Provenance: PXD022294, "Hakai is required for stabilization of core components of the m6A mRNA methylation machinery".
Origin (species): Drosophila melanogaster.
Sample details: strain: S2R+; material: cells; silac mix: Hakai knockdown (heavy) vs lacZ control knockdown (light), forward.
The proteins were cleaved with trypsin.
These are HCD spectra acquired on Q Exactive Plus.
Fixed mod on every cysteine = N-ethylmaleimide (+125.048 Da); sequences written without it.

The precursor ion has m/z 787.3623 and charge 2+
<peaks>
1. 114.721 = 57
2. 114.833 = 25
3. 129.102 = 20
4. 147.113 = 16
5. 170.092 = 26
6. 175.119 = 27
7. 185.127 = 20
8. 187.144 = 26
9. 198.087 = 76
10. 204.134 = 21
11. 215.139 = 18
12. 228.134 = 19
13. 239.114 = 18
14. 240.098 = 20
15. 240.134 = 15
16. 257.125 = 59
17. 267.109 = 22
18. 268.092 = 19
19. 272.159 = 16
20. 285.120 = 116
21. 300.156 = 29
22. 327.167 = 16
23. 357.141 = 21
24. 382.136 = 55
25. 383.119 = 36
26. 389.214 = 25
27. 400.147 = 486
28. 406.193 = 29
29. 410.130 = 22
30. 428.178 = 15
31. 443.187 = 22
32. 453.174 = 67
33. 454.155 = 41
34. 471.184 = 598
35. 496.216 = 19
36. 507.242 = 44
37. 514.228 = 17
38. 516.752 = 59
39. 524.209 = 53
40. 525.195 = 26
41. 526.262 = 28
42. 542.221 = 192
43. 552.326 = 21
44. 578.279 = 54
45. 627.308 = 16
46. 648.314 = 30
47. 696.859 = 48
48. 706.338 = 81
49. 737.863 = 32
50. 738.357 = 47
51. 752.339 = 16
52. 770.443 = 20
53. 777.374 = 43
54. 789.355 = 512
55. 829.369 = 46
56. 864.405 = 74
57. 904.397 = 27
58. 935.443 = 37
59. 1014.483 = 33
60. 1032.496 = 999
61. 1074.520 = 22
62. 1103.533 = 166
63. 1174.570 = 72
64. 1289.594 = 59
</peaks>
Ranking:
- [+26.0157]-NGSDAAPASAGAATSDGK (prob. 80%)
Measured neutral mass: 1572.710 Da
Peak labels: 147.113 = y1 | 204.134 = y2 | 406.193 = y4 | 507.242 = y5 | 578.279 = y6 | 706.338 = y8 | 777.374 = y9 | 864.405 = y10 | 935.443 = y11 | 1032.496 = y12 | 516.752 = y12²⁺ | 1103.533 = y13 | 1174.570 = y14 | 1289.594 = y15 | 198.087 = b2 | 285.120 = b3 | 400.147 = b4 | 471.184 = b5 | 542.221 = b6 | 129.102 = y1-H2O | 1014.483 = y12-H2O | 267.109 = b3-H2O | 268.092 = b3-NH3 | 382.136 = b4-H2O | 383.119 = b4-NH3 | 453.174 = b5-H2O | 454.155 = b5-NH3 | 524.209 = b6-H2O | 525.195 = b6-NH3 | 170.092 = a2 | 257.125 = a3 | 443.187 = a5 | 514.228 = a6 | 240.134 = AAP internal | 327.167 = APAS internal